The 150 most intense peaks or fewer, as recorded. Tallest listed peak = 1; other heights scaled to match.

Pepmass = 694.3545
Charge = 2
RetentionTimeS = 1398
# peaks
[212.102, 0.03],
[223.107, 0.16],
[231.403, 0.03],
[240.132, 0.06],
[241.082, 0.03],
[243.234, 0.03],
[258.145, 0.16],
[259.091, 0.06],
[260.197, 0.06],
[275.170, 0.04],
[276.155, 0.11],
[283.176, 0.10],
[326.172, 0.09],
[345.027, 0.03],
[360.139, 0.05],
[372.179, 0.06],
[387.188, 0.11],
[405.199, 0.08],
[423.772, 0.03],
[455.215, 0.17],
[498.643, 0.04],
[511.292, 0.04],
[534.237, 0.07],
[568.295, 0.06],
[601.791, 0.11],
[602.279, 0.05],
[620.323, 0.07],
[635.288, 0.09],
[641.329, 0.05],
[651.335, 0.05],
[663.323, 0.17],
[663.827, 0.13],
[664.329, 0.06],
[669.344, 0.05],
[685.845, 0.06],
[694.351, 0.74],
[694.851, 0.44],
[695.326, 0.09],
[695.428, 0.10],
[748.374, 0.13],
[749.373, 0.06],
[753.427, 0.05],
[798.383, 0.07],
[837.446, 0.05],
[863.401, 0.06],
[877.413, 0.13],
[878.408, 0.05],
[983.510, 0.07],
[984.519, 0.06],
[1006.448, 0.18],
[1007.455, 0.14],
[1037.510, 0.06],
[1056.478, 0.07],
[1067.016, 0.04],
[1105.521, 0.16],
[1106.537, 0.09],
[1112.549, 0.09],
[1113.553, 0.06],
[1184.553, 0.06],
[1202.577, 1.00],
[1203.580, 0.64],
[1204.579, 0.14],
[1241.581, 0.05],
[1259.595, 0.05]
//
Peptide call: [+57.0215]-KPVEELTEEEK
Chance of being right: 0.80
Other contenders: K[+57.0215]PVEELTEEEK - 0.10
The doubt is over which residue is modified.
From protein: Small ribosomal subunit protein uS7m (MRPS7, Q9Y2R9); Taxon: Homo sapiens; Precursor neutral mass: 1386.694 Da
Ion assignments under the best match: 276.16 [y2], 405.20 [y3], 534.24 [y4], 635.29 [y5], 748.37 [y6], 877.41 [y7], 1006.45 [y8], 1105.52 [y9], 1202.58 [y10], 601.79 [y10²⁺], 283.18 [b2], 511.29 [b4], 753.43 [b6], 983.51 [b8], 1112.55 [b9], 1241.58 [b10], 258.15 [y2-H2O], 387.19 [y3-H2O], 1184.55 [y10-H2O], 837.45 [b7-NH3], 685.85 [p-NH3²⁺], 694.35 [p²⁺], 241.08 [int EE-H2O], 259.09 [int EE], 326.17 [int PVE], 360.14 [int TEE], 372.18 [int EEL], 455.22 [int PVEE], 568.30 [int PVEEL], 669.34 [int PVEELT], 694.85 [p²⁺ 13C], 749.37 [y6 13C], 878.41 [y7 13C], 984.52 [b8 13C], 1007.46 [y8 13C], 1113.55 [b9 13C], 1203.58 [y10 13C], 1204.58 [y10 13C2]

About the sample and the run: The sample under study is from Homo sapiens. The sample: strain: HEK293T; material: cells; genotype: wild type. Peptides were produced with trypsin as the protease. Spectra from Q Exactive, fragmentation method HCD.